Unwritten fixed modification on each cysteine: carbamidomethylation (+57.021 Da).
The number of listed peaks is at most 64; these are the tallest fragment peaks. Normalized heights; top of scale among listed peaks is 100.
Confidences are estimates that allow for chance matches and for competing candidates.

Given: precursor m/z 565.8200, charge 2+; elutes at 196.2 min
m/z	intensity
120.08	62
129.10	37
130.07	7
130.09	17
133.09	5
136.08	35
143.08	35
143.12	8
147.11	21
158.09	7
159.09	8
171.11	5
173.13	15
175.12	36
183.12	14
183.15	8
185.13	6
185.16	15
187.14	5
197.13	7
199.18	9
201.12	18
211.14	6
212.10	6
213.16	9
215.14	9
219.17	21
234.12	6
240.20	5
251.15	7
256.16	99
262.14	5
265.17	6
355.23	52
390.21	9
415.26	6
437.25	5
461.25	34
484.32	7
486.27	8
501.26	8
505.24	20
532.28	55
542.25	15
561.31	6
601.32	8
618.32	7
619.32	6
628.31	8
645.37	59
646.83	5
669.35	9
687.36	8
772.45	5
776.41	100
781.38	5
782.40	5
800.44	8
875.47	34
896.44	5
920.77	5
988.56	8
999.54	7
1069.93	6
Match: [+43.0058]-VLVMLAAQSR
Reliability: 0.99
Other contenders: none close
Modifications: carbamylation on the N-terminus
Explained intensity: 52%
Protein's organism: Homo sapiens
Peak labels: y1 (175.12); y3 (390.21); y4 (461.25); y5 (532.28); y6 (645.37); y7 (776.41); y8 (875.47); y9 (988.56); b1 (143.08); b2 (256.16); b3 (355.23); b4 (486.27); y1-NH3 (158.09); int LA (185.13); int LV-CO (185.16); int LV (213.16)

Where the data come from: The biological material was derived from Homo sapiens. Recorded for this sample: run type: fraction series; strain: HEK293; material: cells; dose: 250 µg peptide; fraction: 06. The proteins underwent trypsin digestion. Dissociation method: HCD.